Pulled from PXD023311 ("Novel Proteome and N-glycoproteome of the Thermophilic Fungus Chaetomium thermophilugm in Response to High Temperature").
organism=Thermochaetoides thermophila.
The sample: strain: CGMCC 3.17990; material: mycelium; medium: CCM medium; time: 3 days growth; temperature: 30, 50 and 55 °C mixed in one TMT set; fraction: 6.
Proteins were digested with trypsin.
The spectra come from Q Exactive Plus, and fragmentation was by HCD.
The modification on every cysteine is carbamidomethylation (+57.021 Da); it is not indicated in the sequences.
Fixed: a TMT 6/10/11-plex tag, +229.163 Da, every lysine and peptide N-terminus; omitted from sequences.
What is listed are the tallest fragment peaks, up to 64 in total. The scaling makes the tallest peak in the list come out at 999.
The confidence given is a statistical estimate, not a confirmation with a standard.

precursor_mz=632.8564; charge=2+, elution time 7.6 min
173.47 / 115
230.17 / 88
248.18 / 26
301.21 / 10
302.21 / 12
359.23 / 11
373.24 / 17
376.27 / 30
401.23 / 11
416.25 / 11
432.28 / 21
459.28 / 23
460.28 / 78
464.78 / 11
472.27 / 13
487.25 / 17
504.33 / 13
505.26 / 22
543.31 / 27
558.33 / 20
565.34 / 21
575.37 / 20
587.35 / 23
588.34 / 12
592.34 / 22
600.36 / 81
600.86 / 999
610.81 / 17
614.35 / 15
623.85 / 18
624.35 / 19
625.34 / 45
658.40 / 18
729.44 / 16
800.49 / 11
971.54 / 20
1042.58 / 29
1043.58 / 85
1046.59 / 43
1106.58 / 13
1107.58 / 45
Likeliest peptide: GNAAM[+15.9949]AQK
P(correct): 90%
Error: -2.3 ppm; Explained intensity: 61%; Bonds covered: 6 of 7; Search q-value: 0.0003; Taxon: Chaetomium thermophilum; Observed mass: 1263.698 Da; Residues the ladder does not order: G1-N2
Peak labels: intact tag = 230.17 | a_2 = 373.24 | y_1 = 376.27 | b_2 = 401.23 | b_3 = 472.27 | y_2 = 504.33 | b_4 = 543.31 | y_3 = 575.37 | precursor-CH4SO 2+ = 600.86 | precursor-H2O 2+ = 623.85 | precursor-NH3 2+ = 624.35 | y_4-CH4SO = 658.40 | y_5-CH4SO = 729.44 | y_6-CH4SO = 800.49